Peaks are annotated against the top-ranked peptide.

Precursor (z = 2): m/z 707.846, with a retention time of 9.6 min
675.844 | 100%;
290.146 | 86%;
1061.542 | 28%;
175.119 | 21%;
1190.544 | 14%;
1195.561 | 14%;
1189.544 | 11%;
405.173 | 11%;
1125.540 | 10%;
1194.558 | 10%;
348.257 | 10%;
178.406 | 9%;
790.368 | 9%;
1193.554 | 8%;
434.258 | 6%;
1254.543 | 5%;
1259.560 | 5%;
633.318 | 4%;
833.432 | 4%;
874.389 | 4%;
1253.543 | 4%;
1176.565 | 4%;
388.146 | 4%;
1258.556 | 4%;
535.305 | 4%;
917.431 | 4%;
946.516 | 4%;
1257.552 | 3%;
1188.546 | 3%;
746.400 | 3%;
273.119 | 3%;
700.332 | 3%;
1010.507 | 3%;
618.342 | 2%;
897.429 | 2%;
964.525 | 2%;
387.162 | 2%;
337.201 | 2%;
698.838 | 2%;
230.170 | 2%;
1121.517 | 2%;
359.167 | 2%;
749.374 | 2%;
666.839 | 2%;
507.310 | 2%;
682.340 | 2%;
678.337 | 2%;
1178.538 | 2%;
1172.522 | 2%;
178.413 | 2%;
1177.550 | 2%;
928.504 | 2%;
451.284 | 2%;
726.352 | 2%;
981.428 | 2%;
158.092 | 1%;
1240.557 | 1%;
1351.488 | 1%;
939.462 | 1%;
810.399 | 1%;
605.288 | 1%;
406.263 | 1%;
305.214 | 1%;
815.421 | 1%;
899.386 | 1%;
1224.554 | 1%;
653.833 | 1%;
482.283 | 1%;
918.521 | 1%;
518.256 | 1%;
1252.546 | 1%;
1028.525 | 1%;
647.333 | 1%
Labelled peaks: y_1-17 158.092; y_1 175.119; y_2-17 273.119; y_2 290.146; tag ion 305.214; y_3-18 387.162; y_3-17 388.146; y_3 405.173; a_1 406.263; b_1 434.258; a_2 507.310; y_4 518.256; b_2 535.305; y_5 605.288; b_3-64 618.342; p-64^2 675.844; b_3 682.340; p-18^2 698.838; b_4-64 746.400; b_4 810.399; b_5-64 833.432; b_5 897.429; y_8-64 917.431; b_6-64 946.516; y_8 981.428; b_6 1010.507; b_7-64 1061.542; b_7 1125.540; b_8-64 1176.565; b_8 1240.557
Hits: {"(+304.21)-ETM(+15.99)QSLN(+0.98)DR": 0.99}
PTMs: a TMTpro tag on the N-terminus, oxidation on M3 and deamidation on N7; Calculated monoisotopic mass: 1413.6730 Da; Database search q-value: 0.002; Neutral mass: 1413.677 Da; Order taken from the database: none

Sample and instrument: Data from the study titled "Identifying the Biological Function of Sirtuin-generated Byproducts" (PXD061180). The sample material stems from Homo sapiens. The sample: strain: HCT116; material: cell lysate; extract: soluble fraction after 48-58 °C heat gradient; multiplexed treatments: water control, O-acetyl-ADP-ribose, ADP-ribose, nicotinamide, NAD, AMP (1 mM each). The digest was prepared with trypsin. Fragmentation: HCD; instrument: Orbitrap Fusion Lumos.